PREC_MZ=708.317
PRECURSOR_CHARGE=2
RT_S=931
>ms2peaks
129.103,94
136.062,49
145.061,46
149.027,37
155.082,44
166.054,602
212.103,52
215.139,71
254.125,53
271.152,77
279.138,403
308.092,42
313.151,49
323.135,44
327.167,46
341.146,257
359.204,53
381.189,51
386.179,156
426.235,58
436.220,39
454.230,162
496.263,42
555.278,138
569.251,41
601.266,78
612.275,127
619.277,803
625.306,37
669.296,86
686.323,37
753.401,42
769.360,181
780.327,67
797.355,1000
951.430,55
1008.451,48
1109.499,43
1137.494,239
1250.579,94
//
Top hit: NRDPEGQPGGELM[Oxidation]
Confidence: 0.99
PTMs: oxidation on M13 | Chemical formula: C56H90N18O23S | Explained intensity: 86% | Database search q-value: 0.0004 | Precursor neutral mass: 1414.619 Da
Peaks accounted for: 797.355 (b7) | 619.277 (y6) | 166.054 (y1) | 279.138 (y2) | 341.146 (int. PGGE) | 1137.494 (b11) | 769.360 (a7) | 454.230 (int. PGGEL) | 386.179 (b3) | 555.278 (y6-CH4SO) | 612.275 (b5) | 1250.579 (b12) | 669.296 (b6) | 601.266 (y6-H2O) | 271.152 (b2) | 215.139 (y2-CH4SO) | 780.327 (b7-NH3) | 951.430 (b9) | 254.125 (b2-NH3) | 212.103 (int. PGG) | 1008.451 (b10) | 155.082 (int. PG) | 1109.499 (a11) | 569.251 (b11++)

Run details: The biological material was derived from Mus musculus. Measurement was carried out with no protease digestion. Fragmentation was carried out by HCD.